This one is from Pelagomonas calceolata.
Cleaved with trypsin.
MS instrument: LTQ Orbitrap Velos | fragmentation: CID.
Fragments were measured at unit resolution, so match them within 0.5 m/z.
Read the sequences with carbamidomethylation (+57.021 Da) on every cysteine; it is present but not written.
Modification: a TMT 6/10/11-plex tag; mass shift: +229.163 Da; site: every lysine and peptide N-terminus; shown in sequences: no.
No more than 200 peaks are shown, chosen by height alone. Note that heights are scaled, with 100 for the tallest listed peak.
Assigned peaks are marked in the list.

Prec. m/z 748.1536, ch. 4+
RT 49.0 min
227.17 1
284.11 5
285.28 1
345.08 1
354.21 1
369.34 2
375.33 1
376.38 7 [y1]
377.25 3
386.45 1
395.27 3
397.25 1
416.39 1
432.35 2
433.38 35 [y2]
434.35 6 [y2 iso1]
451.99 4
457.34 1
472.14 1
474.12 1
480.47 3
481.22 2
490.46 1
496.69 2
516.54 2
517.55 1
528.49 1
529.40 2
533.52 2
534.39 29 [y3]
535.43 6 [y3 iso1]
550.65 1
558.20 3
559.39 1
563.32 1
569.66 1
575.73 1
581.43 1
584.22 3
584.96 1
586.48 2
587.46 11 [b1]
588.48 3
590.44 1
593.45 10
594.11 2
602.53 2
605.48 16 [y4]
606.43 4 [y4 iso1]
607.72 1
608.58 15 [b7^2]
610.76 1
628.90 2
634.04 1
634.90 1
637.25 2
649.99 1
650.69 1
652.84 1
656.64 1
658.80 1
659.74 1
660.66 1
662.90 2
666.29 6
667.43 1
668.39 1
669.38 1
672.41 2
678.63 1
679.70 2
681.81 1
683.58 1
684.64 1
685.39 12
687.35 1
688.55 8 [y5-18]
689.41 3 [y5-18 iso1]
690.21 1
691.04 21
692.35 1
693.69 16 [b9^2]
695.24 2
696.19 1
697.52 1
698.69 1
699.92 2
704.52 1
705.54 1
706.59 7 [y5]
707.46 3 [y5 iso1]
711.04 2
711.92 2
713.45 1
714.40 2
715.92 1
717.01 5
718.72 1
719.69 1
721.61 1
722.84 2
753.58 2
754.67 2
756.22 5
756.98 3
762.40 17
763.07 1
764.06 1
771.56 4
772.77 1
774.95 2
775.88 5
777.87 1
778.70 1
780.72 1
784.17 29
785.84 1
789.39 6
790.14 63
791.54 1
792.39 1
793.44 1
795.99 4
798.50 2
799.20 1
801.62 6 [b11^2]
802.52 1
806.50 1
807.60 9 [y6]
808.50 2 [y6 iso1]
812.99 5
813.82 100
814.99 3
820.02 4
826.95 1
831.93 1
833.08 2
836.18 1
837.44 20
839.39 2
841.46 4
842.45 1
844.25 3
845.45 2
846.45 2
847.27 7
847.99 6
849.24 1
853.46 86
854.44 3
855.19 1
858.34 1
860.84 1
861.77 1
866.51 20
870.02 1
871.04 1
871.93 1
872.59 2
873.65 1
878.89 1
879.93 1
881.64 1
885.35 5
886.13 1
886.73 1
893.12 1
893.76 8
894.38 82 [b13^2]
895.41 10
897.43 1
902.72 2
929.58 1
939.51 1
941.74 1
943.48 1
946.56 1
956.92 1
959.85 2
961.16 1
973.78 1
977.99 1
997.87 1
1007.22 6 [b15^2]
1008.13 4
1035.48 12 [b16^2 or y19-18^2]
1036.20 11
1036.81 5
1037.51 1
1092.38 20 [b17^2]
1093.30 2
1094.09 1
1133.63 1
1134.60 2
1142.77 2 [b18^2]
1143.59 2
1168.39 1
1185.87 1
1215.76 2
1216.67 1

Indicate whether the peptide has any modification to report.
No modification to report.

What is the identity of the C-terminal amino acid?
Lysine (K)

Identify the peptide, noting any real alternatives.
* KGEEPTDGITDANPEGLTTATGK | 99%

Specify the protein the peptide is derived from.
Uncharacterized protein (PECAL_2P28370, A0A8J2WIC1), residues 178 to 200.

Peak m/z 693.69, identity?
That peak, m/z 693.69, is b9^2: the first 9 residues (KGEEPTDGI), charge 2+.

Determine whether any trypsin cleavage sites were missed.
1 skipped, after K1.